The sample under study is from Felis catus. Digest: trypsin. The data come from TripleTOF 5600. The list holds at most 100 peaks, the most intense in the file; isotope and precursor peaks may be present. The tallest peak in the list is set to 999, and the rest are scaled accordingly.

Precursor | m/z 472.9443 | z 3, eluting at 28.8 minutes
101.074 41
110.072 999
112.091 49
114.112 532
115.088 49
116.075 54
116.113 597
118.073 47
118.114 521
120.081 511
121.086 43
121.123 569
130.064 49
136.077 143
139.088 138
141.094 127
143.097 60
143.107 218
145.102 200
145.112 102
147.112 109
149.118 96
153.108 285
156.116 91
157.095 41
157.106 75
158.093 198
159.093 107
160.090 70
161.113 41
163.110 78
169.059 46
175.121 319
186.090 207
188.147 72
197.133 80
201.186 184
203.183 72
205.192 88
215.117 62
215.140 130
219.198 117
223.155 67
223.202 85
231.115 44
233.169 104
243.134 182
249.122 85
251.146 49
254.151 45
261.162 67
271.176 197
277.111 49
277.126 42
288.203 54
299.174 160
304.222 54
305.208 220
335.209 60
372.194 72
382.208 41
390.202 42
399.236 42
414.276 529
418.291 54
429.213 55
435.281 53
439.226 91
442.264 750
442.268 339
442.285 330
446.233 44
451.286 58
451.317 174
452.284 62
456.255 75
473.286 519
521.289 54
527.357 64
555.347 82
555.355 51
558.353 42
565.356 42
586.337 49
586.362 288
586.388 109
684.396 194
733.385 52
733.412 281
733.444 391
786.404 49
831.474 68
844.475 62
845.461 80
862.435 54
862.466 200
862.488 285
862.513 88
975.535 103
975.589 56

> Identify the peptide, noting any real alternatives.
(itraq8)-HLEFLGQLR 98%

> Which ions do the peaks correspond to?
110.072 is Imm-H; 116.113 is tag reporter; 121.123 is tag reporter; 114.112 is tag reporter; 414.276 is a1+; 118.114 is tag reporter; 733.444 is y6+; 442.268 is b1+; 175.121 is y1+; 586.362 is y5+; 862.488 is y7+; 158.093 is y1-NH3+; 271.176 is y2-NH3+; 684.396 is b3+; 299.174 is internal LGQ; 845.461 is y7-NH3+; 456.255 is y4-NH3+; 372.194 is internal LEF-H2O; 831.474 is b4+; 527.357 is a2+; 844.475 is y7-H2O+; 288.203 is y2+; 555.355 is b2+; 390.202 is internal LEF; 399.236 is y3-NH3+

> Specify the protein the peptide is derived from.
Kinesin light chain (KLC4, A0ABI8AI97), residues 172 to 180; number of other genes with the same peptide: 1.

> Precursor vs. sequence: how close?
The theoretical m/z is 472.9470, which gives an error of -5.7 ppm.